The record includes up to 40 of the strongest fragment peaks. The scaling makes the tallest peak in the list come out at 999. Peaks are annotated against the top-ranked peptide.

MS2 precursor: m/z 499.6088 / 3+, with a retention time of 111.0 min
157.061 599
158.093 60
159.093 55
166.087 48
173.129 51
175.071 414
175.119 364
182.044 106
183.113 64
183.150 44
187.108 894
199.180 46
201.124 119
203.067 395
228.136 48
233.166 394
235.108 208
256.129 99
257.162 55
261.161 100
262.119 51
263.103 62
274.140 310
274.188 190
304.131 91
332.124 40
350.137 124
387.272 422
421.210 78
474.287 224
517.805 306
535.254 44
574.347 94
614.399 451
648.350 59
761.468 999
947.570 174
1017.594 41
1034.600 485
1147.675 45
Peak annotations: 175.119 -> y1 +R, 274.188 -> y2 +V, 387.272 -> y3 +L, 614.399 -> y5 +NI, 761.468 -> y6 +F, 947.570 -> y7 +K(cm), 474.287 -> y7 2+, 1034.600 -> y8 +S, 517.805 -> y8 2+, 1147.675 -> y9 +L, 574.347 -> y9 2+, 203.067 -> b2 +SD, 350.137 -> b3 +F, 158.093 -> y1-NH3, 257.162 -> y2-NH3, 332.124 -> b3-H2O, 175.071 -> a2, 173.129 -> internal LS-CO, 183.113 -> internal LS-H2O, 201.124 -> internal LS, 228.136 -> internal NI, 233.166 -> internal FL-CO, 235.108 -> internal DF-CO, 256.129 -> internal SK(cm)-H2O, 261.161 -> internal FL, 262.119 -> internal FN, 263.103 -> internal DF, 274.140 -> internal SK(cm), 421.210 -> internal SK(cm)F, 535.254 -> internal SK(cm)FN
Likeliest peptide: SDFLSK(cm)FNILVR [likely, 75%]
Precursor neutral mass: 1495.805 Da

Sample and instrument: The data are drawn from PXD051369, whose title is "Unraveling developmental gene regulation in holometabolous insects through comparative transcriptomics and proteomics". The specimen is from Bombyx mori. Cleaved with trypsin. These are HCD spectra acquired on Orbitrap Exploris 480.